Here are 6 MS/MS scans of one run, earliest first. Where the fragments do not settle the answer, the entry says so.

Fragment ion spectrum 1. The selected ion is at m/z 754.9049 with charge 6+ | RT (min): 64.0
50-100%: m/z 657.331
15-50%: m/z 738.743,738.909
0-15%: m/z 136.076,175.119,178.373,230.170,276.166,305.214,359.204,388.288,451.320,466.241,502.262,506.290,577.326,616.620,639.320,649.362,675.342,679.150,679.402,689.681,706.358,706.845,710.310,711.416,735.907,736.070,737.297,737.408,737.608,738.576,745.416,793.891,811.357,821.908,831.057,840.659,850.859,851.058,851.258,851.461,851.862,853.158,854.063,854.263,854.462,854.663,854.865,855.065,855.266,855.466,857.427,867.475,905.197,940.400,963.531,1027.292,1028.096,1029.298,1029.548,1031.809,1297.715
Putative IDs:
1. (tmtpro)-SNAVS(ph)PTRNEENGAPEK(tmtpro)PVEK(tmtpro)PHEK(tmtpro)PETR: high, 85%
2. something unlisted: very low, 15%
Assigned peaks: 738.91 p-H3PO4^6 iso2 | 738.74 p-H3PO4^6 iso1 | 738.58 p-H3PO4^6 | 276.17 y2 | 745.42 b5-H3PO4 | 905.20 y15+++ | 821.91 b13-H3PO4++ | 305.21 cleaved tag | 1028.10 y12++ | 175.12 y1 | 857.43 b14-H3PO4++ | 577.33 b3 | 502.26 y4 | 506.29 b2 | 1297.72 y8 | 649.36 y8++

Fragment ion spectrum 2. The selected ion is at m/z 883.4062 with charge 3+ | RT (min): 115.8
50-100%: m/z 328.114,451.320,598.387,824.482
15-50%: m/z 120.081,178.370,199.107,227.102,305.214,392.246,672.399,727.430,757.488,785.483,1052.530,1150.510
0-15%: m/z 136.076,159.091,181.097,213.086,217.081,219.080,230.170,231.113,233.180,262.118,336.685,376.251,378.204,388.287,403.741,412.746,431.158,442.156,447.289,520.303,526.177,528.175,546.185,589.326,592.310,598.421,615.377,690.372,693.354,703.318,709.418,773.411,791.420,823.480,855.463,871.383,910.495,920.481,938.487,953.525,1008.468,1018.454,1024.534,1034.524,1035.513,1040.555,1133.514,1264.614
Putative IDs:
1. (tmtpro)-SQS(ph)TTFNPDDMSEPEFK(tmtpro): high, 85%
2. (tmtpro)-SQST(ph)TFNPDDMSEPEFK(tmtpro): very low, 10%
Assigned peaks for the leading candidate: 824.48 y4 | 328.11 int. PDD | 451.32 y1 | 598.39 y2 | 1052.53 b7-H3PO4 | 1150.51 b7 | 727.43 y3 | 227.10 int. EP | 199.11 int. EP-CO | 120.08 F immonium | 305.21 cleaved tag | 392.25 b1 | 791.42 b5-H3PO4 | 589.33 b3-H3PO4 | 690.37 b4-H3PO4 | 412.75 y4++ | 213.09 int. PD | 938.49 b6-H3PO4 | 520.30 b2 | 1018.45 b6-H2O | 871.38 b5-H2O | 546.19 int. PDDMS | 442.16 int. NPDD | 1040.56 y6 | 1264.61 b9-H3PO4 | 262.12 int. FN | 953.53 y5 | 709.42 y3-H2O | 219.08 int. MS | 403.74 y4-H2O++ | 217.08 int. SE

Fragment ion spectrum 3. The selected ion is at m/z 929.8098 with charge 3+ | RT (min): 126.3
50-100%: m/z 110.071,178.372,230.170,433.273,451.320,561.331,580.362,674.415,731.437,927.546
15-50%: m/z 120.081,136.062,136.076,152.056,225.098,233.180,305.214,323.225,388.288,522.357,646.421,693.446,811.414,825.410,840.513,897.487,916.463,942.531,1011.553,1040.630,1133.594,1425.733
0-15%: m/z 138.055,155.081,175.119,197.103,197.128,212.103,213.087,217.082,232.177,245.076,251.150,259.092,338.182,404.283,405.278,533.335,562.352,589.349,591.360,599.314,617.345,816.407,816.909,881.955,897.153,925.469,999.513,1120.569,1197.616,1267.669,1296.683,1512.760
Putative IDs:
1. (tmtpro)-QQLGPNS(ph)GEVESHLSFLEK(tmtpro): very high, 99%
Assigned peaks: 451.32 y1 | 927.55 y5 | 110.07 H immonium | 561.33 b2 | 674.42 b3 | 580.36 y2 | 731.44 b4 | 433.27 b1 | 1040.63 y6 | 693.45 y3 | 305.21 cleaved tag | 840.51 y4 | 942.53 b6 | 120.08 F immonium | 225.10 int. SH | 825.41 b13-H3PO4++ | 646.42 a3 | 1425.73 b11-H3PO4 | 1011.55 b7-H3PO4 | 533.34 a2 | 589.35 y7++ | 405.28 a1 | 925.47 b15-H3PO4++ | 1512.76 b12-H3PO4 | 197.10 int. SH-CO | 212.10 int. PN | 1197.62 b9-H3PO4 | 338.18 int. SHL | 217.08 int. ES | 251.15 int. HL | 897.15 p-H3PO4+++ | 155.08 int. GP | 881.96 b14-H3PO4++ | 562.35 y2-H2O | 1296.68 b10-H3PO4

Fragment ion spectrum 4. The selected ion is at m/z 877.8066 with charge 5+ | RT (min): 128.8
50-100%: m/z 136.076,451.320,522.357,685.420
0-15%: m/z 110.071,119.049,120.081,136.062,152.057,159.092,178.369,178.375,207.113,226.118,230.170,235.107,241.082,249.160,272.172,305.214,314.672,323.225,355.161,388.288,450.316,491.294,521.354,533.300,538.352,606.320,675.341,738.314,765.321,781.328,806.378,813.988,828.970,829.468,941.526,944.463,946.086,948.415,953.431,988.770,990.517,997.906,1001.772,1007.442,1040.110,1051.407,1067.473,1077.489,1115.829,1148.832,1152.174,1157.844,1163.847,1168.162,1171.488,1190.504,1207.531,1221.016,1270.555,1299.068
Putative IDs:
1. (tmtpro)-WDS(ph)YDNFSGHREDGMEEVVGHTQGPLDGSLYAK(tmtpro): high, 90%
Assigned peaks: 522.36 y2 | 451.32 y1 | 136.08 Y immonium | 685.42 y3 | 305.21 cleaved tag | 120.08 F immonium | 948.42 b13-H3PO4++ | 606.32 b2 | 207.11 int. FS-CO | 953.43 b5-H3PO4 | 110.07 H immonium | 1270.56 b19-H3PO4++ | 159.09 W immonium | 1171.49 b17-H3PO4++ | 675.34 b3-H3PO4 | 1040.11 b24+++ | 1221.02 b18-H3PO4++ | 1299.07 b20-H3PO4++ | 491.29 b1 | 1067.47 b6-H3PO4 | 235.11 int. FS | 813.99 b17+++ | 1051.41 b5

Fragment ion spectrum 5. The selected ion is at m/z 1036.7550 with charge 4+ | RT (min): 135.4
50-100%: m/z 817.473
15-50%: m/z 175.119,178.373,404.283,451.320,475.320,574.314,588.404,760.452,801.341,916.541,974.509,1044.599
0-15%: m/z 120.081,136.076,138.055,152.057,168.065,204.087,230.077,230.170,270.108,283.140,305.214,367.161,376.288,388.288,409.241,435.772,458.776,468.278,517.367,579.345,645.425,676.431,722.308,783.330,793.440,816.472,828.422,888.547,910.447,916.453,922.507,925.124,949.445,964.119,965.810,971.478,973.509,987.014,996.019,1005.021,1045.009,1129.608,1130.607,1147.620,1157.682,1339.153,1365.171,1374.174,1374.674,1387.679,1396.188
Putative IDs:
1. (tmtpro)-VALGDGVQLPPGDYSTT(ph)PGGTLFSTT(ph)PGGTRIIYDR: very low, 20%
2. (tmtpro)-VALGDGVQLPPGDYSTT(ph)PGGTLFS(ph)TTPGGTRIIYDR: very low, 15%
3. (tmtpro)-VALGDGVQLPPGDYSTT(ph)PGGT(ph)LFSTTPGGTRIIYDR: very low, 10%
4. (tmtpro)-VALGDGVQLPPGDYS(ph)TTPGGTLFSTT(ph)PGGTRIIYDR: very low, 5%
5. something unlisted: low, 50%
Assigned peaks for the leading candidate: 817.47 b6 | 916.54 b7 | 1044.60 b8 | 475.32 b2 | 588.40 b3 | 574.31 y10++ | 404.28 b1 | 760.45 b5 | 175.12 y1 | 367.16 int. PPGD | 645.43 b4 | 409.24 y6-H2O++ | 1157.68 b9 | 996.02 y19-H3PO4++ | 888.55 a7 | 305.21 cleaved tag | 1147.62 y10 | 1130.61 y10-H2O iso1 | 1129.61 y10-H2O | 376.29 a1 | 230.08 int. GDG | 136.08 Y immonium | 270.11 int. PGD | 1045.01 y19++ | 120.08 F immonium

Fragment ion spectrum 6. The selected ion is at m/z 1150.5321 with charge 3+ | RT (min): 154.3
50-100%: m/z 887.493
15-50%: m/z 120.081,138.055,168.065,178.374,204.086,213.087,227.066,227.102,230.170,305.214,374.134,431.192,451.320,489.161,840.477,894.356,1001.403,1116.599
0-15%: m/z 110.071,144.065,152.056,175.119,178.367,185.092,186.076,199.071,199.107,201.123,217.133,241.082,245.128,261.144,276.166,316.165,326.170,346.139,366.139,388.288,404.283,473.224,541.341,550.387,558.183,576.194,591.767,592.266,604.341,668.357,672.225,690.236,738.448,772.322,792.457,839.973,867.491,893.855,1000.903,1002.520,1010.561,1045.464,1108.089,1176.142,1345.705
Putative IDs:
1. (ac)-S(ph)DFDSNPFADPDLNNPFK(tmtpro)DPSVTQVTR: very high, 98%
Assigned peaks: 887.49 y8 | 227.07 b2-H3PO4 | 489.16 b4-H3PO4 | 120.08 F immonium | 374.13 b3-H3PO4 | 305.21 cleaved tag | 431.19 int. PFAD | 840.48 y12++ iso1 | 1116.60 y17++ | 839.97 y12++ | 326.17 int. PDL | 792.46 int. PFK(tmtpro)D | 1010.56 y15++ | 175.12 y1 | 576.19 b5-H3PO4 | 1002.52 y9 | 690.24 b6-H3PO4 | 276.17 y2 | 604.34 y5 | 316.17 int. PFA | 1108.09 y17-NH3++

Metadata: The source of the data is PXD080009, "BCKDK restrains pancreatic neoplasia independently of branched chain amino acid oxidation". Source species: Mus musculus. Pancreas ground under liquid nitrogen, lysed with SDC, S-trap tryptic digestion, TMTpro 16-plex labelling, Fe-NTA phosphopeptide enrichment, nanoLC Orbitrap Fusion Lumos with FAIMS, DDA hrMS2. Proteolytic enzyme: trypsin. Fragmentation: HCD; instrument: Orbitrap Fusion Lumos.